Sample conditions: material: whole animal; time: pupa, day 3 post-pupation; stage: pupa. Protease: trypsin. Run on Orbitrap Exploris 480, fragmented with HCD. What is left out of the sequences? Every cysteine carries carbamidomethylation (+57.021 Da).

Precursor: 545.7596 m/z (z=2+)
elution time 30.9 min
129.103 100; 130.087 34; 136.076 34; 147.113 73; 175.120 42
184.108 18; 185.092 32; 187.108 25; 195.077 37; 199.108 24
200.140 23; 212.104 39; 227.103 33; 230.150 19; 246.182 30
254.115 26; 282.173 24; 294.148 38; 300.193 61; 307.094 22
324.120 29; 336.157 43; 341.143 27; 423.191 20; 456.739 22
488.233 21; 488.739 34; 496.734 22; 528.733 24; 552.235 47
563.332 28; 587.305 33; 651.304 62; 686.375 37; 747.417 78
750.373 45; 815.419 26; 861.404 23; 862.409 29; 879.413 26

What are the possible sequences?
- NPEVVEEM(ox)K [0.99]

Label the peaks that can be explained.
y1-H2O 129.10, y1-NH3 130.09, y1 147.11, a2 184.11, b2-NH3 195.08, b2 212.10, y2-CH4SO 230.15, y2 294.15, b3-NH3 324.12, b3 341.14, y3 423.19, y8-CH4SO^2+ 456.74, y4-CH4SO 488.23, y8^2+ 488.74, y4 552.24, y5-CH4SO 587.31, y5 651.30, y6-CH4SO 686.38, y6 750.37, y7-CH4SO 815.42, y7-H2O 861.40, y7 879.41

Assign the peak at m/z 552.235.
Ion y4 is the peak at m/z 552.235: the last 4 residues (EEMK), charge 1+.

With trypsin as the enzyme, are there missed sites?
Zero missed sites.